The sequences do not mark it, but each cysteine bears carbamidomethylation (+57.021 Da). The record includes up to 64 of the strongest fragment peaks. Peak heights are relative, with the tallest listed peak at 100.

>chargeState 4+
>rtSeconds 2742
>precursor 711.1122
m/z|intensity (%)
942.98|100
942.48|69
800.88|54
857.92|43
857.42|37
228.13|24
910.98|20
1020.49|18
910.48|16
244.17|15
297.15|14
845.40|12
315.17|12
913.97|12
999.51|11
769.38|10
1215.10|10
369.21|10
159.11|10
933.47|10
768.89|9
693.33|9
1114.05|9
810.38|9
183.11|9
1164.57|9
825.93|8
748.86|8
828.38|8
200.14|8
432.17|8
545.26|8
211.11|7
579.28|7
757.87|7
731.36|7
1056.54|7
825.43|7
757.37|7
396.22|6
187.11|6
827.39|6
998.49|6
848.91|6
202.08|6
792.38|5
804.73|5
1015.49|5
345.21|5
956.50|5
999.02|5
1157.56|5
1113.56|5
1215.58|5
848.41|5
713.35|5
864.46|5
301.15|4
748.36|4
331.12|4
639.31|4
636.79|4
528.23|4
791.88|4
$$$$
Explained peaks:
ion	m/z
y2	244.17
y3	345.21
y5	639.31
y8	1020.49
y9	1157.56
y9^2	579.28
y10^2	636.79
y11^2	693.33
y12^2	757.37
y13^2	800.88
y14^2	857.42
y15^2	913.97
y16^2	942.48
y17^2	999.02
y19^2	1113.56
b2	228.13
b3	315.17
b7	731.36
b8	845.40
b10	1015.49
y8-CH4SO	956.50
y12-H2O^2	748.36
y12-NH3^2	748.86
y13-CH4SO^2	768.89
y13-H2O^2	791.88
y13-NH3^2	792.38
y14-CH4SO^2	825.43
y14-H2O^2	848.41
y14-NH3^2	848.91
y16-CH4SO^2	910.48
y16-H2O^2	933.47
b2-NH3	211.11
b3-H2O	297.15
b4-H2O	396.22
b7-H2O	713.35
b8-H2O	827.39
b8-NH3	828.38
a2	200.14
int. SV-CO	159.11
int. SV	187.11
int. NS	202.08
int. NSV	301.15
int. TDN	331.12
int. TTDN	432.17
y12^2+i	757.87
y13-CH4SO^2+i	769.38
y14-CH4SO^2+i	825.93
y14^2+i	857.92
y16-CH4SO^2+i	910.98
y16^2+i	942.98
y17^2+i	999.51
y19^2+i	1114.05
Shortlist:
#1 INSVTTDNIGLLSQLDHPHFFM[+15.9949]TPK (prob. 0.99)
Modifications: oxidation on M22
Molecular formula: C127H197N33O39S
Calculated mass: 2840.4167 Da
Precursor error: +1.0 ppm
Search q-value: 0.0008
Neutral mass: 2840.420 Da
Order not fixed by the main ion series: I1-N2, V4-T6, P18-F20, F21-M22, P24-K25

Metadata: The sample: run type: standard; material: synthetic tryptic peptide pool. How were the spectra acquired? On Orbitrap Fusion ETD, using HCD. Material: synthetic peptides.